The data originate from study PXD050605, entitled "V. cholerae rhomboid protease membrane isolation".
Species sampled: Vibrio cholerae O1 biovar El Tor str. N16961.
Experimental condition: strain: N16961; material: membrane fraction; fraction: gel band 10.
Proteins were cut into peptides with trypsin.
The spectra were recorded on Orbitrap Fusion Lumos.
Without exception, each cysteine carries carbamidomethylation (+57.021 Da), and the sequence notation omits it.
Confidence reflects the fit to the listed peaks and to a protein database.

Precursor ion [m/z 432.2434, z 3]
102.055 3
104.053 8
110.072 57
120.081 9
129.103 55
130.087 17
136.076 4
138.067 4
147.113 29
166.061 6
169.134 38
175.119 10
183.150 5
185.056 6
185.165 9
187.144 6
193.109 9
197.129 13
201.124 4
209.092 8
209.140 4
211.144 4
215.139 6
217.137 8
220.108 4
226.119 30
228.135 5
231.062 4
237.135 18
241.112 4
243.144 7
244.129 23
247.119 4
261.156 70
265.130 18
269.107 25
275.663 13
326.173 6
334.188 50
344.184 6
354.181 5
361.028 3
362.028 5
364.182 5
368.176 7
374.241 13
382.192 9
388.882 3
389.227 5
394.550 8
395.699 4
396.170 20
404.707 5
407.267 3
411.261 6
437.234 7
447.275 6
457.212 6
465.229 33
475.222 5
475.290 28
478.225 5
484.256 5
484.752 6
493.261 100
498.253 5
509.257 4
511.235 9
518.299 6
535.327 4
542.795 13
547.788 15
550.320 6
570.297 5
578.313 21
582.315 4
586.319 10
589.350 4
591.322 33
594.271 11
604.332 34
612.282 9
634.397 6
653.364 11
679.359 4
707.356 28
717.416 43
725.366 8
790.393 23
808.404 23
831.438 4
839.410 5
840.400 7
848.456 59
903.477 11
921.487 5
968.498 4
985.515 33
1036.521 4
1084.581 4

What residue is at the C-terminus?
That is lysine (K).

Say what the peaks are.
y1 +K 147.113
y2 +N 261.156
y3 +I 374.241
y4 +T 475.290
y5 +E 604.332
y6 +I 717.416
y7 +M 848.456
y8 +H 985.515
y8++ 493.261
y9 +V 1084.581
y9++ 542.795
y10++ +P 591.322
y10+++ 394.550
b2 +IP 211.144
b4 +VH 447.275
b5 +M 578.313
b8 +IET 921.487
y1-H2O 129.103
y1-NH3 130.087
y2-H2O 243.144
y2-NH3 244.129
y5-H2O 586.319
y8-NH3 968.498
y8-H2O++ 484.256
y8-NH3++ 484.752
y10-H2O++ 582.315
b8-H2O 903.477
a2 183.150
a5 550.320
internal-PV-CO 169.134
internal-TI-CO 187.144
internal-PV 197.129
internal-VH-CO 209.140
internal-TI 215.139
internal-IN 228.135
internal-VH 237.135
internal-HM-CO 241.112
internal-HM 269.107
internal-IET-H2O 326.173
internal-PVH 334.188
internal-IET 344.184
internal-VHM 368.176
internal-HMI 382.192
internal-PVHM 465.229
internal-MIET 475.222
internal-HMIE 511.235
internal-PVHMIE 707.356
E immonium 102.055
M immonium 104.053
H immonium 110.072

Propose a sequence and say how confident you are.
IPVHMIETINK (prob. 99%)